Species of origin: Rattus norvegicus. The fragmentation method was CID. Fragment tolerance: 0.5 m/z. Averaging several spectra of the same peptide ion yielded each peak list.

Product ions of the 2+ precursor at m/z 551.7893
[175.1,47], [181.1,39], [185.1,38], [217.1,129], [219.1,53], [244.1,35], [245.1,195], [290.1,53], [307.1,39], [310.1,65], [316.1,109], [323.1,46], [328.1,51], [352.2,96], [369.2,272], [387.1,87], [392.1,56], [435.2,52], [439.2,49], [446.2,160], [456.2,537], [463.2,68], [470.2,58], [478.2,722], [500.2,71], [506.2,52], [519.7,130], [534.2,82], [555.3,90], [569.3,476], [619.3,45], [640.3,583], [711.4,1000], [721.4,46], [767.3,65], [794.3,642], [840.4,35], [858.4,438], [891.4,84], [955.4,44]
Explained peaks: 711.4 y7, 478.2 y9(2+), 640.3 y6, 456.2 y4, 569.3 y5, 858.4 y8, 369.2 y3, 245.1 b2, 217.1 a2, 352.2 y3-NH3, 534.2 b5, 463.2 b4, 392.1 b3, 506.2 a5, 435.2 a4, 439.2 y4-NH3, 175.1 y1, 619.3 a6, 955.4 y9, 840.4 y8-H2O
Rank 1: FPM[+15.9949]AAISPPR
ID confidence: 0.99
Mods: oxidation on M3 | Elemental formula: C50H79N13O13S | Calculated mass: 1101.5641 Da | Intensity explained: 72% | Bonds covered: 8 of 9 | Species: Rattus norvegicus | Residues the ladder does not order: none